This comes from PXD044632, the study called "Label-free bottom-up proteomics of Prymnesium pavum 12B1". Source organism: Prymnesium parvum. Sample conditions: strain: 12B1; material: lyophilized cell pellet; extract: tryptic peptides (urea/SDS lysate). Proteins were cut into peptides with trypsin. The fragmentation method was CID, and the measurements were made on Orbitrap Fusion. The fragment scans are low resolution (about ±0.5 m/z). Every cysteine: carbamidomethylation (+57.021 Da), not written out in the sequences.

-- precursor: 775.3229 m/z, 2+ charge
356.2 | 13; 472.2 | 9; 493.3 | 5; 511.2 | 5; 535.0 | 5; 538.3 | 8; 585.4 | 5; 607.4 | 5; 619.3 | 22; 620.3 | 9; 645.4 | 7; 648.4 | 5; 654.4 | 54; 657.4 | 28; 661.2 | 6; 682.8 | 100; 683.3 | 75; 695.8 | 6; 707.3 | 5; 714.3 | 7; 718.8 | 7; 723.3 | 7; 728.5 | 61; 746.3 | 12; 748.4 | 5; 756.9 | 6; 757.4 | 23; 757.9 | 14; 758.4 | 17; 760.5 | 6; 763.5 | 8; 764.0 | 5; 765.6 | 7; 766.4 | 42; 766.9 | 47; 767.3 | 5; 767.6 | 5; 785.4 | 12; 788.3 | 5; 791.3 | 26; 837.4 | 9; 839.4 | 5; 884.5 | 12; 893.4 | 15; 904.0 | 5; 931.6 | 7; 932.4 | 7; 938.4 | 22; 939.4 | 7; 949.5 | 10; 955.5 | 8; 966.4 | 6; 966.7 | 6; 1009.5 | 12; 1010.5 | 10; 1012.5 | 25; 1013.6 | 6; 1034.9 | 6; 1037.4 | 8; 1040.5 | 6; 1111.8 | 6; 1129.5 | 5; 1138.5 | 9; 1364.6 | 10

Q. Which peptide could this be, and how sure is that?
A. NAPEEAFGDFCHR
Confidence: near certain, 99%

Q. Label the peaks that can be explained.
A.
mz,ion
472.2,y3
619.3,y4
620.3,y4 isotope
682.8,y11 2+
766.4,precursor-H2O 2+
788.3,a8
791.3,y6
931.6,b9
938.4,y7
939.4,y7 isotope
1009.5,y8
1138.5,y9
1364.6,y11